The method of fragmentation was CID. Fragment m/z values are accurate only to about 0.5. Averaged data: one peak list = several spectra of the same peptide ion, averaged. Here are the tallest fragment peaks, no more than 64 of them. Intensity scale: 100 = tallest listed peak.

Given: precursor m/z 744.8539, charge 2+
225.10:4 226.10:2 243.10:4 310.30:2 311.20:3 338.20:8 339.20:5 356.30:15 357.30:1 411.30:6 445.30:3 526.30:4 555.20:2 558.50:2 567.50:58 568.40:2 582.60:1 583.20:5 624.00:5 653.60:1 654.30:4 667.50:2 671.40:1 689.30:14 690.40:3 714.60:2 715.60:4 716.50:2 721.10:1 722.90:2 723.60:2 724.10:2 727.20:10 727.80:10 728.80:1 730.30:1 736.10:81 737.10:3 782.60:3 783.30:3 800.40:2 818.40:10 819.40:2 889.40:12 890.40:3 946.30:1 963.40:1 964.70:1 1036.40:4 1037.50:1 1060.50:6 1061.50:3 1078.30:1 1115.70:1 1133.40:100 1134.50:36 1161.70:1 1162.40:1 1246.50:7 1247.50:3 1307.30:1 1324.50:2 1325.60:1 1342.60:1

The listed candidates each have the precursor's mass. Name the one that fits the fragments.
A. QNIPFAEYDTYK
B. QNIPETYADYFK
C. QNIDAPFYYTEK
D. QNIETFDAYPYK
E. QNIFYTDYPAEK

Candidate A. Matches (b and y ions) = 19 for A, 9 for B, 7 for C, 8 for D and 7 for E.

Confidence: 0.99
Fragment annotation:
m/z 411.30: y3
m/z 526.30: y4
m/z 689.30: y5
m/z 818.40: y6
m/z 889.40: y7
m/z 445.30: y7 2+
m/z 1036.40: y8
m/z 1133.40: y9
m/z 567.50: y9 2+
m/z 1246.50: y10
m/z 624.00: y10 2+
m/z 243.10: b2
m/z 356.30: b3
m/z 225.10: b2-H2O
m/z 338.20: b3-H2O
m/z 583.20: b5-NH3
m/z 654.30: b6-NH3
m/z 783.30: b7-NH3
m/z 1060.50: b9-H2O
m/z 736.10: precursor-H2O 2+
m/z 357.30: b3 M+1
m/z 690.40: y5 M+1
m/z 819.40: y6 M+1
m/z 890.40: y7 M+1
m/z 1037.50: y8 M+1
m/z 1134.50: y9 M+1
m/z 1247.50: y10 M+1